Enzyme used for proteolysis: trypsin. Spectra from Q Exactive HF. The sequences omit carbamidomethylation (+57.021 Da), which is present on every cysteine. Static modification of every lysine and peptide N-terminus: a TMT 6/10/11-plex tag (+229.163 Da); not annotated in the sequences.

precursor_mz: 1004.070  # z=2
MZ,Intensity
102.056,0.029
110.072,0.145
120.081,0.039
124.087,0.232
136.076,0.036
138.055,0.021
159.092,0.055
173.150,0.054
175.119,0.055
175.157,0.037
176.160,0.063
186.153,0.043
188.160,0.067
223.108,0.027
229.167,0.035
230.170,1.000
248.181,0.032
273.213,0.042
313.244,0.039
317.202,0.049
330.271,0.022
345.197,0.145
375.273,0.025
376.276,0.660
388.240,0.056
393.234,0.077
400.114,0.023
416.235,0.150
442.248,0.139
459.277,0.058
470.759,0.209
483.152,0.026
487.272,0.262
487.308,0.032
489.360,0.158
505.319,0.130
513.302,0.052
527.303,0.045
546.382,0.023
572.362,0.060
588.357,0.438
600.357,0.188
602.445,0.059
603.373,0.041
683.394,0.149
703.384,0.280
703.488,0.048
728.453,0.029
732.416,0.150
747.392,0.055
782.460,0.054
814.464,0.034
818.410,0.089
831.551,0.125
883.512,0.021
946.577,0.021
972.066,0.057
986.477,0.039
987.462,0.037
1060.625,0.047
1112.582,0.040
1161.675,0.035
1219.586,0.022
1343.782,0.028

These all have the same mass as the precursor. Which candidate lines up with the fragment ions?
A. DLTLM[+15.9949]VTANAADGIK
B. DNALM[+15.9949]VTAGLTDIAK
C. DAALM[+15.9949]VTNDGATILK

DAALM[+15.9949]VTNDGATILK, listed as C.

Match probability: 0.99
Peaks accounted for: {"230.170": "intact tag", "317.202": "a1", "345.197": "b1", "376.276": "y1", "388.240": "a2", "416.235": "b2", "459.277": "a3", "487.272": "b3", "489.360": "y2", "572.362": "a4", "600.357": "b4", "602.445": "y3", "683.394": "b5-CH4SO", "703.488": "y4", "747.392": "b5", "782.460": "b6-CH4SO", "831.551": "y6", "883.512": "b7-CH4SO", "946.577": "y7", "972.066": "parent-CH4SO 2+", "1060.625": "y8", "1112.582": "b9-CH4SO", "1161.675": "y9", "1343.782": "y11-CH4SO"}